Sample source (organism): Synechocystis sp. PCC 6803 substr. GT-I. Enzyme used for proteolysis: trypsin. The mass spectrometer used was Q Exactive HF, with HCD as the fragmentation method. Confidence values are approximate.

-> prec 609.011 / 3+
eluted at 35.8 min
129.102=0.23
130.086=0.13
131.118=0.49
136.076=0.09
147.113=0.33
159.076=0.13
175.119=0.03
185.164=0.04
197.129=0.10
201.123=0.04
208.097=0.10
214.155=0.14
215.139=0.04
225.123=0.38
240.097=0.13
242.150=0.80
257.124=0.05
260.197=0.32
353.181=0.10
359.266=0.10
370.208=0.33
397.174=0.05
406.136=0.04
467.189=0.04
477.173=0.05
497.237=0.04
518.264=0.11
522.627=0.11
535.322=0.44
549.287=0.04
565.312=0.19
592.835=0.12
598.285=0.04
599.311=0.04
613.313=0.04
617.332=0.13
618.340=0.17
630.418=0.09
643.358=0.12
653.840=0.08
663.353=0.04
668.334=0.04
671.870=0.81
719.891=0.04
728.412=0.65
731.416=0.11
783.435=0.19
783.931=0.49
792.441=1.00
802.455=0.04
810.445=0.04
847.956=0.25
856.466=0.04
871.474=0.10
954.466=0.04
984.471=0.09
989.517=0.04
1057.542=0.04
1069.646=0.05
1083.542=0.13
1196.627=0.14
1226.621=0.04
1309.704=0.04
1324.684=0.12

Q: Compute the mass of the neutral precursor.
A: From (m/z − 1.00728) × 3 we get 1824.011 Da.

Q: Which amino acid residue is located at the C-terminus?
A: The residue is lysine (K).

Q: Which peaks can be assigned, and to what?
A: y1 at 147.113 | y2 at 260.197 | y3 at 359.266 | y6 at 630.418 | y10 at 1069.646 | y10(2+) at 535.322 | y11(2+) at 592.835 | y12(2+) at 643.358 | y13(2+) at 671.870 | y14(2+) at 728.412 | y15(2+) at 792.441 | y16(2+) at 856.466 | b2 at 242.150 | b3 at 370.208 | y1-18 at 129.102 | y1-17 at 130.086 | y13-17(2+) at 663.353 | y14-17(2+) at 719.891 | y15-18(2+) at 783.435 | y15-17(2+) at 783.931 | y16-17(2+) at 847.956 | b2-17 at 225.123 | b3-17 at 353.181 | b13-18(2+) at 668.334 | a2 at 214.155 | internal GT at 159.076 | internal TI-18 at 197.129 | internal TI at 215.139 | internal QQ at 257.124

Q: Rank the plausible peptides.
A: LQQLGTDARPDGTIVIK - firm, 99%